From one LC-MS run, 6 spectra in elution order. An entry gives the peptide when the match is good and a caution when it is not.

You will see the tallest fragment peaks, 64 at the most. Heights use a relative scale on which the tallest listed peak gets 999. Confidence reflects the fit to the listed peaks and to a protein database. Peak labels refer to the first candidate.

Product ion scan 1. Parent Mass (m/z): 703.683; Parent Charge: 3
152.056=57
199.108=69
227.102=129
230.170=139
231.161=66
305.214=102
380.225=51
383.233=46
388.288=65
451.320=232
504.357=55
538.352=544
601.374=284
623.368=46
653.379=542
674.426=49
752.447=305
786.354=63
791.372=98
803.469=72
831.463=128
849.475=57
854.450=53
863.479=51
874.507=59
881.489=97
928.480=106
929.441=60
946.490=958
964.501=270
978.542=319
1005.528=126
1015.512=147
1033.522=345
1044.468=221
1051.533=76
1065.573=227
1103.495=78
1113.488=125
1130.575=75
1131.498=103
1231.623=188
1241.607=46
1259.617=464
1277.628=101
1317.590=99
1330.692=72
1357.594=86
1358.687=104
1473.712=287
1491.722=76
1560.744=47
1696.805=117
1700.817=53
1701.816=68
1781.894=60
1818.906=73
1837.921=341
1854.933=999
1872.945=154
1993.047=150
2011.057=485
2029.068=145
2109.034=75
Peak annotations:
ion	m/z
y1 +K[TMTpro]	451.320
y2 +S	538.352
y3 +D	653.379
y4 +V	752.447
y5 +E	881.489
y6 +P	978.542
y7 +S	1065.573
b1++ +[TMTpro]-R	231.161
b5	929.441
b6 +D	1044.468
b7 +S	1131.498
b9 +PE	1357.594
b11++ +VD	786.354
y5-H2O	863.479
b3-H3PO4	601.374
b5-H3PO4	831.463
b6-H3PO4	946.490
b7-H3PO4	1033.522
b7-H2O	1113.488
b8-H3PO4	1130.575
b9-H3PO4	1259.617
b10-H3PO4	1358.687
b11-H3PO4	1473.712
b12-H3PO4	1560.744
a2	504.357
precursor	2109.034
internal PE-CO	199.108
internal PE	227.102
whole tag	305.214
ID: [TMTpro]-RAS[Phospho]TEDSPEVDSK[TMTpro]
Confidence: 80%
Alternative assignments: [TMTpro]-RAST[Phospho]EDSPEVDSK[TMTpro], probability 15%
Same sequence; the site is what is uncertain.

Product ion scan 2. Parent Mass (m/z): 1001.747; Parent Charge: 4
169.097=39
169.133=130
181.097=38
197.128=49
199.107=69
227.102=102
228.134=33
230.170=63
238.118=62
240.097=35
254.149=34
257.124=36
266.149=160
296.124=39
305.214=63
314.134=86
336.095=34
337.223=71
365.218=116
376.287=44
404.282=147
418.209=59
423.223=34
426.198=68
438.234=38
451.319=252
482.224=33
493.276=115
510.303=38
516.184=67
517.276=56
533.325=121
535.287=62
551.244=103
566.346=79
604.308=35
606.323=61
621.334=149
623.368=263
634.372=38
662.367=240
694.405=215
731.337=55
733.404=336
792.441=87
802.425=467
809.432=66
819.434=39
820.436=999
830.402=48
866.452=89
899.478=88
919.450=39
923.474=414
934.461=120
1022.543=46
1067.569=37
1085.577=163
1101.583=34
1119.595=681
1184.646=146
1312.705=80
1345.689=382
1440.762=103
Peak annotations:
ion	m/z
y1 +K[TMTpro]	451.319
y2 +D	566.346
y3 +G	623.368
y4 +A	694.405
y5 +D	809.432
y6 +G	866.452
y7 +G	923.474
y8 +V	1022.543
y9 +P	1119.595
y11 +PE	1345.689
b1 +[TMTpro]-V	404.282
b2 +E	533.325
b3 +E	662.367
b4 +A	733.404
b5 +S	820.436
b8 +PPA	1085.577
b9 +V	1184.646
b10 +Q	1312.705
b11 +Q	1440.762
y9-H2O	1101.583
b5-H2O	802.425
b6-H2O	899.478
b8-H2O	1067.569
a1	376.287
a3	634.372
a5	792.441
internal PA	169.097
internal PV-CO	169.133
internal PT-H2O	181.097
internal PV	197.128
internal PT	199.107
internal PE	227.102
internal VQ	228.134
internal PVG	254.149
internal QQ	257.124
internal PPA	266.149
internal PTD-H2O	296.124
internal PTD	314.134
internal PAS[Phospho]	336.095
internal PPAV	365.218
internal PEPV	423.223
internal PVGGD	426.198
internal PTDPA	482.224
internal PPAVQ	493.276
internal PPAVQQ	621.334
whole tag	305.214
ID: [TMTpro]-VEEASPPAVQQPTDPAS[Phospho]PTVATTPEPVGGDAGDK[TMTpro]
Confidence: 60%
Alternative assignments: [TMTpro]-VEEASPPAVQQPTDPASPTVATT[Phospho]PEPVGGDAGDK[TMTpro], probability 15%; [TMTpro]-VEEASPPAVQQPT[Phospho]DPASPTVATTPEPVGGDAGDK[TMTpro], probability 10%; [TMTpro]-VEEASPPAVQQPTDPASPT[Phospho]VATTPEPVGGDAGDK[TMTpro], probability 5%
Same sequence; the site is what is uncertain.

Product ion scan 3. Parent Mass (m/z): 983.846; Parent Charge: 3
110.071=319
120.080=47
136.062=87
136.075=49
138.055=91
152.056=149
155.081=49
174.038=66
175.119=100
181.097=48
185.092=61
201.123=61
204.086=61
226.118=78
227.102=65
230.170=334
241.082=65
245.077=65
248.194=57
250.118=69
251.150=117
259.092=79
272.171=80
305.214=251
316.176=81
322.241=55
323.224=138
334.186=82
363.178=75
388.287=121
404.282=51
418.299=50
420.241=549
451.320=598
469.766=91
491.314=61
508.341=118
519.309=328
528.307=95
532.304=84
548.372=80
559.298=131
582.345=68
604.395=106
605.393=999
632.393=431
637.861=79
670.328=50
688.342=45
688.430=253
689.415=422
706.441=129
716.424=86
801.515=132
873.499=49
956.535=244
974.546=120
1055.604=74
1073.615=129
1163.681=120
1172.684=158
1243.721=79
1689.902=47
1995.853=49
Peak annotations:
ion	m/z
y1 +K[TMTpro]	451.320
y2 +G	508.341
y3 +P	605.393
b1 +[TMTpro]-D	420.241
b2 +V	519.309
b3 +L	632.393
b4 +G	689.415
b6 +PS	873.499
b7 +T	974.546
b8 +V	1073.615
b9 +V	1172.684
b10 +A	1243.721
y4-H3PO4	688.430
y5-H3PO4	801.515
y8-H3PO4	1163.681
y8-H3PO4++	582.345
b7-H2O	956.535
b8-H2O	1055.604
a2	491.314
a3	604.395
internal GP	155.081
internal PS	185.092
internal TV	201.123
internal PQ	226.118
internal EP	227.102
internal DE	245.077
internal HL	251.150
internal PQH	363.178
H immonium	110.071
whole tag	305.214
ID: [TMTpro]-DVLGPSTVVANSDEPQHLT[Phospho]PGK[TMTpro]
Confidence: 99%

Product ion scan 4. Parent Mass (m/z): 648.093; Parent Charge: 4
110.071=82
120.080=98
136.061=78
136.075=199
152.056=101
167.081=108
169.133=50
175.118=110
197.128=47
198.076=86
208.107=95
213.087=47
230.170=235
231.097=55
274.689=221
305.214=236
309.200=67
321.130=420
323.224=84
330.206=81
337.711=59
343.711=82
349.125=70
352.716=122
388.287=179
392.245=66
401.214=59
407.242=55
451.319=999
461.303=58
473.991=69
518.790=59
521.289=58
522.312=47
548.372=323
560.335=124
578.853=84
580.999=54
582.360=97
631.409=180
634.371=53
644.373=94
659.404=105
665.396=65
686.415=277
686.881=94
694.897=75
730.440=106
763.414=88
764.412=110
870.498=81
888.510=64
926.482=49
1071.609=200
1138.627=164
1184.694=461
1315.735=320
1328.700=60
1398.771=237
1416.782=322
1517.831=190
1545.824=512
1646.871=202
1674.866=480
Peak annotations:
ion	m/z
y1 +K[TMTpro]	451.319
y2 +P	548.372
y2++	274.689
b1 +[TMTpro]-S	392.245
b2 +E	521.289
b7	1071.609
b8 +L	1184.694
b9 +M	1315.735
b10 +T	1416.782
b11 +E	1545.824
b12 +E	1674.866
y3-H3PO4++	309.200
y4-H3PO4++	352.716
b10-H2O	1398.771
b11-H2O++	764.412
a11	1517.831
a12	1646.871
internal TE-H2O	213.087
internal TE	231.097
whole tag	305.214
ID: [TMTpro]-SERPPTVLMTEELSS[Phospho]PK[TMTpro]
Confidence: 95%

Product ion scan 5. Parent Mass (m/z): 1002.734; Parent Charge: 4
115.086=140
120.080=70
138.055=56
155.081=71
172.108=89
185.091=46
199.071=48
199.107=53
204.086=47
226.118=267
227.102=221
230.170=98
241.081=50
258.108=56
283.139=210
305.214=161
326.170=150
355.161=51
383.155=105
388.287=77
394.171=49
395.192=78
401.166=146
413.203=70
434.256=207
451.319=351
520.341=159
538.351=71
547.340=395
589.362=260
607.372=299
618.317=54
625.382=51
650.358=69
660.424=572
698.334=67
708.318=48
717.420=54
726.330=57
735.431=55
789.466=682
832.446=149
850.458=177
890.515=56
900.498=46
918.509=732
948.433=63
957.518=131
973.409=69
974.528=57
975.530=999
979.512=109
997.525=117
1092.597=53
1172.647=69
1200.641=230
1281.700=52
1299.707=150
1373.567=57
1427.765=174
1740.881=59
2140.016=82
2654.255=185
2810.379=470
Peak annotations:
ion	m/z
y1 +K[TMTpro]	451.319
y2 +S[Phospho]	618.317
y5 +DQS	948.433
b1 +[TMTpro]-E	434.256
b2 +L	547.340
b3 +L	660.424
b4 +E	789.466
b5 +E	918.509
b6 +G	975.530
b8 +PQ	1200.641
b9 +V	1299.707
b10 +Q	1427.765
y2-H3PO4	520.341
y3-H3PO4	607.372
y4-H3PO4	735.431
y5-H3PO4	850.458
y6-H3PO4	997.525
b5-H2O	900.498
b6-H2O	957.518
b9-H2O	1281.700
a5	890.515
a8	1172.647
internal GP	155.081
internal PS	185.091
internal EP-CO	199.107
internal PQ	226.118
internal EP	227.102
internal QE	258.108
internal GPQ	283.139
internal PEV	326.170
internal PSSE	401.166
internal PEVS	413.203
F immonium	120.080
whole tag	305.214
ID: [TMTpro]-ELLEEGPQVQPSSEPEVSSTQEDLFDQSS[Phospho]K[TMTpro]
Confidence: 90%
Alternative assignments: [TMTpro]-ELLEEGPQVQPSSEPEVSSTQEDLFDQS[Phospho]SK[TMTpro], probability 10%
Same sequence; the site is what is uncertain.

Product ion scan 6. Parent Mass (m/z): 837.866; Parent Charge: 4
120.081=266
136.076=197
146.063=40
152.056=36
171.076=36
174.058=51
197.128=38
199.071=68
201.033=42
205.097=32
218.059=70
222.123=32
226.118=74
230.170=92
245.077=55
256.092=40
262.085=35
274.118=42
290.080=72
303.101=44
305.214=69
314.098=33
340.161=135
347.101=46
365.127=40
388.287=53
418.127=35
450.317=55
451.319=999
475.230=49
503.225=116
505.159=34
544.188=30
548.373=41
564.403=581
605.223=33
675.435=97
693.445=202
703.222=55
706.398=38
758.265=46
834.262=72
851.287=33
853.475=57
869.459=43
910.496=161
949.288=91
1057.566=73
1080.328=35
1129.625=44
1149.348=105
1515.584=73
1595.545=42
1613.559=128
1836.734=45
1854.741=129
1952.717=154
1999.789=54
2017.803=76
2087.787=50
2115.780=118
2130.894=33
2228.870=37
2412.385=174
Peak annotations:
ion	m/z
y1 +K[TMTpro]	451.319
y2 +L	564.403
y3 +E	693.445
y4 +C[Carbamidomethyl]	853.475
y5 +G	910.496
y6 +F	1057.566
b1 +[Acetyl]-M	174.058
b2 +E	303.101
b3 +D	418.127
b4 +S	505.159
y3-H2O	675.435
b6-CH4SO	703.222
b7-CH4SO	834.262
a1	146.063
internal FG	205.097
internal GC[Carbamidomethyl]	218.059
internal PQ	226.118
internal ED	245.077
internal C[Carbamidomethyl]E-CO	262.085
internal C[Carbamidomethyl]E	290.080
internal PQN	340.161
internal GC[Carbamidomethyl]E	347.101
internal FGC[Carbamidomethyl]	365.127
internal PQNY	503.225
internal PLRPQN	706.398
F immonium	120.081
Y immonium	136.076
whole tag	305.214
ID: [Acetyl]-MEDSM[Oxidation]DMNMS[Phospho]PLRPQNYLFGC[Carbamidomethyl]ELK[TMTpro]
Confidence: 30%
Alternative assignments: [Acetyl]-MEDSMDMNM[Oxidation]S[Phospho]PLRPQNYLFGC[Carbamidomethyl]ELK[TMTpro], probability 30%; [Acetyl]-MEDSMDM[Oxidation]NMS[Phospho]PLRPQNYLFGC[Carbamidomethyl]ELK[TMTpro], probability 25%
Same sequence; the site is what is uncertain.

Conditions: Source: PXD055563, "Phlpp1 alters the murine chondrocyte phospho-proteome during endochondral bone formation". The analysed material came from Mus musculus. Proteolysis was carried out with trypsin. Tandem mass spectra were obtained on Orbitrap Fusion Lumos.